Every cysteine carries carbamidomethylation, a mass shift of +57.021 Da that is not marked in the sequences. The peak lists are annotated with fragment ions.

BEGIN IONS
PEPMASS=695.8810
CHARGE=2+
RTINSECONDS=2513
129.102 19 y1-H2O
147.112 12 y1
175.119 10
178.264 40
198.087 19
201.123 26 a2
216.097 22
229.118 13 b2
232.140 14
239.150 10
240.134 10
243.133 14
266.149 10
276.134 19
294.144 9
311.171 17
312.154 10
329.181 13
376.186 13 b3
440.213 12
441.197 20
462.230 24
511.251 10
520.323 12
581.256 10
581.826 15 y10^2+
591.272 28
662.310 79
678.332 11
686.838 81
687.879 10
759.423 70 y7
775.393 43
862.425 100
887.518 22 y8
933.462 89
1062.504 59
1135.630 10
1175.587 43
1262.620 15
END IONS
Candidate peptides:
* DLFQKPEVSTVK (fairly high, 90%)
Matched intensity: 18%; Cleavages seen: 5 of 11; Protein match: Heat shock 70 kDa protein 12A (HSPA12A, A0A2I3LZH7)
Probable co-eluting peptide: QSLEASLAETEGR/2 at m/z 695.84, with y1 175.119, b2 216.097, y2 232.140, b3 329.181, y4 462.230, y5 591.272, y6 662.310, y7 775.393, y8 862.425, y9 933.462, y10 1062.504, y11 1175.587, y12 1262.620

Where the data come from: Recorded for this sample: organism: Papio (baboon). The protease here was trypsin. Run on Orbitrap Fusion Lumos, fragmented with HCD.